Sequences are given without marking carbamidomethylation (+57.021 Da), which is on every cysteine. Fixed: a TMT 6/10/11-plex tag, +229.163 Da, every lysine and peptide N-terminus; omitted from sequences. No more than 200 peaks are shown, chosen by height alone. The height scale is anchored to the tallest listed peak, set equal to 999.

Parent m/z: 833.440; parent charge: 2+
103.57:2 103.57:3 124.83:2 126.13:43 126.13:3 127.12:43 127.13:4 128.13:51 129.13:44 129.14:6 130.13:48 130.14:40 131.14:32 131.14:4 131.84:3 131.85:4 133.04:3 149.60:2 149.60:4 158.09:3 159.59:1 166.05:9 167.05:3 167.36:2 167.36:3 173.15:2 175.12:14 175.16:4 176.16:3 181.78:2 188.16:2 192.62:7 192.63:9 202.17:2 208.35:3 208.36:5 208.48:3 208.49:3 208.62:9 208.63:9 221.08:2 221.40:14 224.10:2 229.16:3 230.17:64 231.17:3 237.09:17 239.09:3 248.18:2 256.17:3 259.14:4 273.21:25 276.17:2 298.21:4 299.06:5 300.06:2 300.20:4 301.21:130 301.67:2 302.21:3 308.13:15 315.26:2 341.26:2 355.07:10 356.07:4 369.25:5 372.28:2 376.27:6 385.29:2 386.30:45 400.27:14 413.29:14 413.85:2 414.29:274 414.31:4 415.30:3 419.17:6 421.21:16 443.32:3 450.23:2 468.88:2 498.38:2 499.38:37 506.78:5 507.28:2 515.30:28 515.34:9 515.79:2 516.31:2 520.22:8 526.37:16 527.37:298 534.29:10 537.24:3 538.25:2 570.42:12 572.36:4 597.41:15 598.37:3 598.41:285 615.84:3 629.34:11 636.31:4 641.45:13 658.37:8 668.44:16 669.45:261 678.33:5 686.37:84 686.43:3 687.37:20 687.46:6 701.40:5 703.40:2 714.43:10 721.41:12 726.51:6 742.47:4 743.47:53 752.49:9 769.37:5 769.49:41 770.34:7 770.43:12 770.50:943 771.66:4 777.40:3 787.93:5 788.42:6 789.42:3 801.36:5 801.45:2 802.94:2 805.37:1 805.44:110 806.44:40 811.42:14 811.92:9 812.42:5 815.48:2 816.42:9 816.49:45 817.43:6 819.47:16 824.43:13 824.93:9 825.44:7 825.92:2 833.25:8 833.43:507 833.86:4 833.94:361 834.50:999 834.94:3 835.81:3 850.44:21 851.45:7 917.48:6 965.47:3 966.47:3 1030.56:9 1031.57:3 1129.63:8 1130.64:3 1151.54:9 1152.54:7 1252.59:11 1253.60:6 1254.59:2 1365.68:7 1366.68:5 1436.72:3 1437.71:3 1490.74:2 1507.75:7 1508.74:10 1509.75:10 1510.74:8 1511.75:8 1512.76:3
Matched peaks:
175.12 → y1
276.17 → y2
537.24 → y4
636.31 → y5
850.44 → y7
965.47 → y8
1151.54 → y10
1252.59 → y11
301.21 → b1
414.29 → b2
515.34 → b3
572.36 → b4
701.40 → b5
816.42 → b6
917.48 → b7
1030.56 → b8
1129.63 → b9
158.09 → y1-NH3
259.14 → y2-NH3
419.17 → y3-NH3
520.22 → y4-NH3
273.21 → a1
386.30 → a2
824.43 → parent-H2O++
833.43 → parent++
133.04 → imm. C(cam)
230.17 → cleaved tag
126.13 → reporter ion
126.13 → reporter ion
127.12 → reporter ion
127.13 → reporter ion
128.13 → reporter ion
129.13 → reporter ion
129.14 → reporter ion
130.13 → reporter ion
130.14 → reporter ion
131.14 → reporter ion
131.14 → reporter ion
231.17 → cleaved tag 13C
302.21 → b1 13C
415.30 → b2 13C
538.25 → y4 13C
817.43 → b6 13C
824.93 → parent-H2O++ 13C
825.44 → parent-H2O++ 13C2
833.94 → parent++ 13C
851.45 → y7 13C
966.47 → y8 13C
1031.57 → b8 13C
1130.64 → b9 13C
1152.54 → y10 13C
1253.60 → y11 13C
1254.59 → y11 13C2
Candidate sequences: {"ALTGEDTIVTCTR": "low"}
Observed mass: 1664.865 Da

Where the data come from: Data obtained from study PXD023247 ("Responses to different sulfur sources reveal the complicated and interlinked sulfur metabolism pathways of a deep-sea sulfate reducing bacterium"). The sample comes from Oceanidesulfovibrio marinus. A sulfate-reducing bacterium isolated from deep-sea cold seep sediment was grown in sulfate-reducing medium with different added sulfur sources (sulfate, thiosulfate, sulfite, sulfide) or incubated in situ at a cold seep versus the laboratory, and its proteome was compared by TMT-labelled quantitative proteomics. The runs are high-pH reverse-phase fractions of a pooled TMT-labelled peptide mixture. The sample: run type: fraction series; strain: CS1; material: cells. The digestion used trypsin. The spectra come from Q Exactive Plus, and fragmentation was by HCD.